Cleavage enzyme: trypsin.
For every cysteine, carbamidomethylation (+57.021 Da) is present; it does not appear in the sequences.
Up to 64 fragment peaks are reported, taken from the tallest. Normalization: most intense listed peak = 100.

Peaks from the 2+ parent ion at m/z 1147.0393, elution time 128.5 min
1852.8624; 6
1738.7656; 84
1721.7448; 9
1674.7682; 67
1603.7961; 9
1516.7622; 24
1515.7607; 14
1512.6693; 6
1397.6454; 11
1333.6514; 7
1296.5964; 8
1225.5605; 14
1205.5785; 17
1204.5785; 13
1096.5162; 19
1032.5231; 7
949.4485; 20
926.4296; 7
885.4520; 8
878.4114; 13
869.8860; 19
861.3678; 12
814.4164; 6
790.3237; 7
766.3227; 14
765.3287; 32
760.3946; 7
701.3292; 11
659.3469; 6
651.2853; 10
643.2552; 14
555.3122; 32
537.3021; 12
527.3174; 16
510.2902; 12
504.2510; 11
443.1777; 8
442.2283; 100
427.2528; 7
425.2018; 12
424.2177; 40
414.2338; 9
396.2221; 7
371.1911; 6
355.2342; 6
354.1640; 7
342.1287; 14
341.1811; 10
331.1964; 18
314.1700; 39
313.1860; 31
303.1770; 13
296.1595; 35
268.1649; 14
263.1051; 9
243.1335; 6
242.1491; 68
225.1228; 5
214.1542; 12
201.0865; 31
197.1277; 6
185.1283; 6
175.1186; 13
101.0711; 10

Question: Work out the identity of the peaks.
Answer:
m/z 175.1186: y1 +R
m/z 303.1770: y2 +Q
m/z 504.2510: y4 +SN
m/z 651.2853: y5 +M[+15.9949]
m/z 765.3287: y6 +N
m/z 878.4114: y7 +I
m/z 949.4485: y8 +A
m/z 1096.5162: y9 +F
m/z 1225.5605: y10 +E
m/z 1296.5964: y11 +A
m/z 1397.6454: y12 +T
m/z 1512.6693: y13 +D
m/z 1738.7656: y15 +PE
m/z 869.8860: y15²⁺
m/z 926.4296: y16²⁺ +I
m/z 201.0865: b2 +EA
m/z 314.1700: b3 +L
m/z 442.2283: b4 +Q
m/z 555.3122: b5 +I
m/z 701.3292: y6-CH4SO
m/z 814.4164: y7-CH4SO
m/z 885.4520: y8-CH4SO
m/z 1032.5231: y9-CH4SO
m/z 1333.6514: y12-CH4SO
m/z 1674.7682: y15-CH4SO
m/z 1721.7448: y15-NH3
m/z 861.3678: y15-NH3²⁺
m/z 296.1595: b3-H2O
m/z 424.2177: b4-H2O
m/z 425.2018: b4-NH3
m/z 537.3021: b5-H2O
m/z 414.2338: a4
m/z 527.3174: a5
m/z 185.1283: internal AL
m/z 214.1542: internal LQ-CO
m/z 242.1491: internal LQ
m/z 313.1860: internal ALQ
m/z 342.1287: internal PED
m/z 355.2342: internal LQI
m/z 443.1777: internal PEDT
m/z 643.2552: internal PEDTAE
m/z 101.0711: imm(Q)

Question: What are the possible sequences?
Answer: EALQIPEDTAEFAINM[+15.9949]SNQR
Confidence: secure

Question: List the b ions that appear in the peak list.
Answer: b2, b3, b4 and b5.

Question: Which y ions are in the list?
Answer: y1, y2, y4, y5, y6, y7, y8, y9, y10, y11, y12, y13, y15 and y16.

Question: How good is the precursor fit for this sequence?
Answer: The theoretical m/z is 1147.0419, which gives an error of -2.3 ppm.